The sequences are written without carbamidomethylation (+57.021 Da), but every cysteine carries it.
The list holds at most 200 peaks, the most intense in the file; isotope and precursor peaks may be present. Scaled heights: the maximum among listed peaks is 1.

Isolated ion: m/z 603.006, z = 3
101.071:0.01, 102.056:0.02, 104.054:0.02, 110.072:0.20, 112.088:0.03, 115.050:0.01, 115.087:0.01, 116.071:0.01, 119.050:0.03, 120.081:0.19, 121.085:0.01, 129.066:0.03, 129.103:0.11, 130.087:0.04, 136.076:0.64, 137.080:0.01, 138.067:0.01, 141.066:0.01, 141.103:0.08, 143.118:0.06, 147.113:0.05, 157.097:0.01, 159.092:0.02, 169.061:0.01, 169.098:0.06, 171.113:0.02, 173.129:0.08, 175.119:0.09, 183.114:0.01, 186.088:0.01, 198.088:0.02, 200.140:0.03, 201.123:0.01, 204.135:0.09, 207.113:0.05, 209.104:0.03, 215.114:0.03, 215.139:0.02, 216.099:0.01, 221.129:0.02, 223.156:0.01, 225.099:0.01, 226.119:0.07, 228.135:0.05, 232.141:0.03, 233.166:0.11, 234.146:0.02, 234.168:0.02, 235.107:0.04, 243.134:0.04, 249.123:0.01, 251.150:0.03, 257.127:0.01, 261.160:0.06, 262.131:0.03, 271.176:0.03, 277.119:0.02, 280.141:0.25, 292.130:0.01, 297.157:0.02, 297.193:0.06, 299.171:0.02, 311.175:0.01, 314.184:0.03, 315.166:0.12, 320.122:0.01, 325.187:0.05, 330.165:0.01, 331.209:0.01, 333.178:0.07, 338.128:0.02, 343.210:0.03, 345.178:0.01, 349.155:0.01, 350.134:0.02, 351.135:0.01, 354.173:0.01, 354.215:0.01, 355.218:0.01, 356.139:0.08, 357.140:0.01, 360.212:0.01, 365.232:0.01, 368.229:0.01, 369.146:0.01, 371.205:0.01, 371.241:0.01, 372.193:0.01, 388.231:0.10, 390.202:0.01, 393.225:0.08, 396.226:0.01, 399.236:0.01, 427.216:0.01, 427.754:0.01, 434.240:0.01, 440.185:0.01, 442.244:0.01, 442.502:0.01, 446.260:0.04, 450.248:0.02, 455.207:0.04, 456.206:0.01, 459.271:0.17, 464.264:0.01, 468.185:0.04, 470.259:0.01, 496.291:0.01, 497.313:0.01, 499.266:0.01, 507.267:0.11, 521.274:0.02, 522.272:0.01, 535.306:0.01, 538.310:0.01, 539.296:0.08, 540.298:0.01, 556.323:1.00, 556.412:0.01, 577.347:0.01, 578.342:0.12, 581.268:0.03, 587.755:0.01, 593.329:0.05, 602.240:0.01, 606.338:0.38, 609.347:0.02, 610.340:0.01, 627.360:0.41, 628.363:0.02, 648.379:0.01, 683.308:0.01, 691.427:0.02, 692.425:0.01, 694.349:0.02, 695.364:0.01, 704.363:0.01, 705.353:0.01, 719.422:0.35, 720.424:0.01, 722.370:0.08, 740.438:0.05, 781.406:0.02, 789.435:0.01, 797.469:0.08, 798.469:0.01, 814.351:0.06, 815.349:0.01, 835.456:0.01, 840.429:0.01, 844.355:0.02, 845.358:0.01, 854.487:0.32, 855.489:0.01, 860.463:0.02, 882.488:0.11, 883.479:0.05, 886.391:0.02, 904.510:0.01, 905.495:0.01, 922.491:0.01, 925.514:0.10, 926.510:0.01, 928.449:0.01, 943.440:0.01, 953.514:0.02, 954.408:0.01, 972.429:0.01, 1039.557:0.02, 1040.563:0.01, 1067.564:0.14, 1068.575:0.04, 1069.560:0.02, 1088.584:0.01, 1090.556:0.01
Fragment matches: 556.323 (y6) | 136.076 (immonium Y) | 627.360 (y7) | 606.338 (b7) | 719.422 (b8) | 854.487 (y10) | 280.141 (b3) | 110.072 (immonium H) | 459.271 (y5) | 1067.564 (b12) | 578.342 (a7) | 507.267 (b6) | 882.488 (b9) | 129.103 (internal-GV-CO) | 925.514 (y11) | 388.231 (y4) | 175.119 (y1) | 797.469 (y9) | 141.103 (internal-AP-CO) | 539.296 (y6-NH3) | 393.225 (b4) | 226.119 (internal-PAG) | 169.098 (internal-AP) | 143.118 (internal-IG-CO) | 325.187 (internal-PAGV) | 740.438 (y8) | 228.135 (internal-IGG) | 207.113 (internal-YA-CO) | 235.107 (internal-YA) | 1068.575 (b12 iso1) | 232.141 (y2) | 215.114 (y2-NH3) | 129.066 (internal-AG) | 251.150 (internal-HI) | 314.184 (y7++) | 209.104 (internal-AH) | 262.131 (b3-H2O) | 112.088 (immonium R-NH3) | 450.248 (b5) | 691.427 (a8) | 299.171 (internal-AGGI) | 953.514 (b10) | 628.363 (y7 iso1) | 171.113 (internal-IG) | 297.157 (internal-APAG) | 365.232 (a4) | 1088.584 (y12) | 926.510 (y11 iso1) | 186.088 (internal-AGG) | 371.205 (y4-NH3) | 223.156 (internal-HI-CO) | 331.209 (y3) | 115.050 (internal-GG) | 292.130 (internal-YAG) | 137.080 (immonium Y iso1) | 399.236 (y9++) | 101.071 (internal-AG-CO) | 157.097 (internal-GV) | 115.087 (a2) | 360.212 (b8++) | 855.489 (y10 iso1) | 692.425 (a8 iso1) | 442.244 (y5-NH3) | 720.424 (b8 iso1) | 798.469 (y9 iso1) | 540.298 (y6-NH3 iso1)
Suggested sequence: AAHIGGVIYAGGIAPAGVGR - 0.99
PTMs: none | Formula: C81H131N25O22 | Calculated monoisotopic mass: 1805.9901 Da | Matched intensity: 70% | Bond coverage: 17 of 19 | Source protein: Alcohol dehydrogenase, iron-dependent (FUT82_01120, A0A0B7GWS6) | Position in protein: 85-104
Looks chimeric with: MSHVSTGGGASLEFLEGK (3+), giving 147.113 (y1) | 204.135 (y2) | 333.178 (y3) | 356.139 (b3) | 446.260 (y4) | 455.207 (b4) | 593.329 (y5) | 722.370 (y6) | 814.351 (b9) | 835.456 (y7) | 922.491 (y8) | 972.429 (b11)

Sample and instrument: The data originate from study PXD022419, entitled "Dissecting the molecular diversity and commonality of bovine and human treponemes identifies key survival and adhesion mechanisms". Conditions of this sample: material: cell pellet. The digestion used trypsin. Instrument | Q Exactive.